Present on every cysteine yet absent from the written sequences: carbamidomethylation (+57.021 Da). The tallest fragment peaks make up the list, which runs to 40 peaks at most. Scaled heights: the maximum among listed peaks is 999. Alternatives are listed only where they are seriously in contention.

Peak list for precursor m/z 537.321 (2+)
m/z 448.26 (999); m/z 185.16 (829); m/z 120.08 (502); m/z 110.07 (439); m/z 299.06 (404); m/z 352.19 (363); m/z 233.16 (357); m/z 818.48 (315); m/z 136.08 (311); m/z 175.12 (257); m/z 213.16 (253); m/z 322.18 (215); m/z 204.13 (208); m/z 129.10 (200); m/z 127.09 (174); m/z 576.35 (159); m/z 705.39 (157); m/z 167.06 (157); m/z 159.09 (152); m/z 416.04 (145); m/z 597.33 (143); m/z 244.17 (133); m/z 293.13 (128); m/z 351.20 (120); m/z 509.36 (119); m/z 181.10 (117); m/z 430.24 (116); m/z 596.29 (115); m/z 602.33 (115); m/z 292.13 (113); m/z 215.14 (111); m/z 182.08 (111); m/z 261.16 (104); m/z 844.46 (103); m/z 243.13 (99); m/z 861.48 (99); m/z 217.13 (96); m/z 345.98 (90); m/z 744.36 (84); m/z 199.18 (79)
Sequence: unassigned
Measured neutral mass: 1072.627 Da

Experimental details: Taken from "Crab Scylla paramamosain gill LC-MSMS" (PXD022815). The sample was obtained from Scylla paramamosain. Protease: trypsin. Fragmentation by HCD; spectra measured on Orbitrap Fusion Lumos.